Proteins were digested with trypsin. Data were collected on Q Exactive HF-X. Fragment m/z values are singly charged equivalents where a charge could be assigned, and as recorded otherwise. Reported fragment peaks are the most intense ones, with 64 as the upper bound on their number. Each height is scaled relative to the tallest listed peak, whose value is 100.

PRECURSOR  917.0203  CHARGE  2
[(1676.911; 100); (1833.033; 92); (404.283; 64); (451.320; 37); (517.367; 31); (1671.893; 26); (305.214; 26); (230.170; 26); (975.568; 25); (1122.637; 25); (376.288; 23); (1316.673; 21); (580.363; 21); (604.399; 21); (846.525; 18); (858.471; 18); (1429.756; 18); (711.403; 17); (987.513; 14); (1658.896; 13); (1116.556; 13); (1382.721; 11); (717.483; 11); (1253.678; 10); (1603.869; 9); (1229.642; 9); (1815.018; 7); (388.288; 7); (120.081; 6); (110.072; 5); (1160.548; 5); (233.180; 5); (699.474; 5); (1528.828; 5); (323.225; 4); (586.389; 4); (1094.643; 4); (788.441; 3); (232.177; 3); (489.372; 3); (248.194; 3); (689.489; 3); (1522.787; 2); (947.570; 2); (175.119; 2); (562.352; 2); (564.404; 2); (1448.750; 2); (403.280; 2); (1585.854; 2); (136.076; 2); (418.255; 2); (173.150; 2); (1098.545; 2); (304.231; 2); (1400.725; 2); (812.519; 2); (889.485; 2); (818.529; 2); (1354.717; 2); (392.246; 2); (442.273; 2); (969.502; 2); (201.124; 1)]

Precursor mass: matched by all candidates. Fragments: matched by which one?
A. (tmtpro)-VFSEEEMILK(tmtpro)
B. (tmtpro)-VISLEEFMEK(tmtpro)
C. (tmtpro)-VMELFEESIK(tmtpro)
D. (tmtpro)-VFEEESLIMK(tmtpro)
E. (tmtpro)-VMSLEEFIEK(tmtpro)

Answer: B
b and y ions matched: 5 for A, 18 for B, 5 for C, 4 for D and 6 for E.

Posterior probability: 99%
Identified fragments: y1 = 451.32, y2 = 580.36, y3 = 711.40, y4 = 858.47, y5 = 987.51, y6 = 1116.56, y7 = 1229.64, y8 = 1316.67, y9 = 1429.76, b1 = 404.28, b2 = 517.37, b3 = 604.40, b4 = 717.48, b5 = 846.53, b6 = 975.57, b7 = 1122.64, b8 = 1253.68, b9 = 1382.72, y2-H2O = 562.35, y5-H2O = 969.50, y6-H2O = 1098.55, b3-H2O = 586.39, b4-H2O = 699.47, a1 = 376.29, a2 = 489.37, a4 = 689.49, a5 = 818.53, a6 = 947.57, a7 = 1094.64, a9 = 1354.72, p = 1833.03, int(IS) = 201.12, Imm-F = 120.08, tag ion = 305.21